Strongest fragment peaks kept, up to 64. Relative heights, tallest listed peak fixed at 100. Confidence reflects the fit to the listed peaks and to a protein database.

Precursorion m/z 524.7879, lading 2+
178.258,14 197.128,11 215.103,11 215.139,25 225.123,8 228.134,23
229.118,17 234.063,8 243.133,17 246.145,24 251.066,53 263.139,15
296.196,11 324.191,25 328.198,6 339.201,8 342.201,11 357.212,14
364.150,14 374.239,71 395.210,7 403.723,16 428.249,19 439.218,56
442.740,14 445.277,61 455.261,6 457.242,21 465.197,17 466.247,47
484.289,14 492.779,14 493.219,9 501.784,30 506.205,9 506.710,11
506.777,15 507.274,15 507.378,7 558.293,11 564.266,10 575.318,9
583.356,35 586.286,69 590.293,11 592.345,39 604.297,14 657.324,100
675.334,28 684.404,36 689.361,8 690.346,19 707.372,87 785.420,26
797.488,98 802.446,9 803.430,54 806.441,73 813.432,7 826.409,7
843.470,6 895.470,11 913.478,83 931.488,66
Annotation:
- 246.145: y2
- 374.239: y3
- 445.277: y4
- 592.345: y5
- 707.372: y6
- 806.441: y7
- 403.723: y7²⁺
- 243.133: b2
- 342.201: b3
- 604.297: b5
- 675.334: b6
- 803.430: b7
- 931.488: b8
- 466.247: b8²⁺
- 228.134: y2-H2O
- 229.118: y2-NH3
- 357.212: y3-NH3
- 428.249: y4-NH3
- 575.318: y5-NH3
- 689.361: y6-H2O
- 690.346: y6-NH3
- 395.210: y7-NH3²⁺
- 225.123: b2-H2O
- 324.191: b3-H2O
- 439.218: b4-H2O
- 586.286: b5-H2O
- 657.324: b6-H2O
- 785.420: b7-H2O
- 913.478: b8-H2O
- 457.242: b8-H2O²⁺
- 215.139: a2
- 215.103: int. VD
- 328.198: int. AKQ
Top hit: EIVDFAKQV
ID confidence: high, 99%
Alternatives: none
Calculated mass: 1047.5601 Da
Protein match: Oxysterols receptor LXR-beta (NR1H2, P55055)
Residues: 280-288
Species: Homo sapiens
Measured neutral mass: 1047.561 Da
Residues whose order the peaks leave open: E1-I2

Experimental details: The sample material stems from Homo sapiens. Sample details: material: brain tumor tissue; clinical group: medulloblastoma; extract: HLA class I immunoprecipitation (W6/32). Sample preparation did not include digestion with a protease. Fragmentation was carried out by CID, with Orbitrap Fusion Lumos as the instrument.